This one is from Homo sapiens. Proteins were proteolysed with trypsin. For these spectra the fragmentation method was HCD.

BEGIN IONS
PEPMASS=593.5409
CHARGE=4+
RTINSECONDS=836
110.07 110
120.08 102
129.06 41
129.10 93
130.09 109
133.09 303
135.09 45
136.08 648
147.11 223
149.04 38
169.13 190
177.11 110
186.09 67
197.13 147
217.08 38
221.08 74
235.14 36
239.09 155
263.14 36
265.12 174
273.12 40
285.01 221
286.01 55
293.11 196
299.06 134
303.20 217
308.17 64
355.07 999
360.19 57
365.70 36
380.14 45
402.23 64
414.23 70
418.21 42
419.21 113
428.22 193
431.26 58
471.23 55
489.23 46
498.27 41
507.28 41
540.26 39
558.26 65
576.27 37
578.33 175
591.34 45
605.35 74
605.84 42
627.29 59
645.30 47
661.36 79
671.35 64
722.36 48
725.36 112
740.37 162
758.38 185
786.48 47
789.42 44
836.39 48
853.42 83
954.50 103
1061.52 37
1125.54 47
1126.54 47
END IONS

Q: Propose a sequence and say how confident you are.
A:
  LGHYSLSPVYESGQQM[Oxidation]FQGVK	near certain, 99%

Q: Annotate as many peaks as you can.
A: 110.07 is imm H; 120.08 is imm F; 129.10 is y1-H2O; 130.09 is y1-NH3; 136.08 is imm Y; 147.11 is y1; 169.13 is internal PV-CO; 186.09 is internal GQ; 197.13 is internal PV; 217.08 is internal ES; 235.14 is internal VY-CO; 263.14 is internal VY; 265.12 is internal YE-CO; 273.12 is internal SGQ; 293.11 is internal YE; 303.20 is y3; 308.17 is b3; 360.19 is internal PVY; 380.14 is internal YES; 414.23 is y4-NH3; 419.21 is b8-H2O(2+); 428.22 is b8(2+); 431.26 is y4; 471.23 is b4; 489.23 is internal PVYE; 540.26 is b5-H2O; 558.26 is b5; 578.33 is y5; 661.36 is y6-CH4SO; 671.35 is b6; 725.36 is y6; 740.37 is b7-H2O; 758.38 is b7; 789.42 is y7-CH4SO; 836.39 is y7-NH3; 853.42 is y7; 954.50 is b9; 1125.54 is y10; 1126.54 is y10 13C

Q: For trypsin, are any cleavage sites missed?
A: Missed cleavages: none.